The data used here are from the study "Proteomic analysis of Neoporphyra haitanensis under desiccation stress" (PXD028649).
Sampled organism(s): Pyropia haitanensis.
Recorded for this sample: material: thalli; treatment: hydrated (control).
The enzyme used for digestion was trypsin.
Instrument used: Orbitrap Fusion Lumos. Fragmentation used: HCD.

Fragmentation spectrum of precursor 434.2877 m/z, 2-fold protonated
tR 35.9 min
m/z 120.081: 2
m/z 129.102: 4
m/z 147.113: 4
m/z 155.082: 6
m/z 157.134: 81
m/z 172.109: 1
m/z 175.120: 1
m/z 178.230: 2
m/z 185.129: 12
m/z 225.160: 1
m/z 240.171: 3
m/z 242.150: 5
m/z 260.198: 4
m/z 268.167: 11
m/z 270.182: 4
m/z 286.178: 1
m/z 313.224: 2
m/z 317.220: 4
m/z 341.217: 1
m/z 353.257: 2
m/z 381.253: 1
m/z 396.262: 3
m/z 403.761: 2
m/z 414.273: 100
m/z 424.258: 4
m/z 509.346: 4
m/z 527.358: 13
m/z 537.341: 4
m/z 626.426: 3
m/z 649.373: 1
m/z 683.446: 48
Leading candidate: AIGVIPGIK
Conf.: 99%
Also possible: nothing close
Modified residues: none | Chemical formula: C41H74N10O10 | Calculated mass: 866.5589 Da | Precursor error: +2.2 ppm | Precursor neutral mass: 866.561 Da
What each peak is:
ion	m/z
y1-H2O	129.102
y1	147.113
int. PG	155.082
a2	157.134
b2	185.129
b3	242.150
y2	260.198
int. IPG	268.167
int. IGV	270.182
a4	313.224
y3	317.220
b4	341.217
int. IPGI	381.253
y4-H2O	396.262
y4	414.273
y5	527.358
y6	626.426
y7	683.446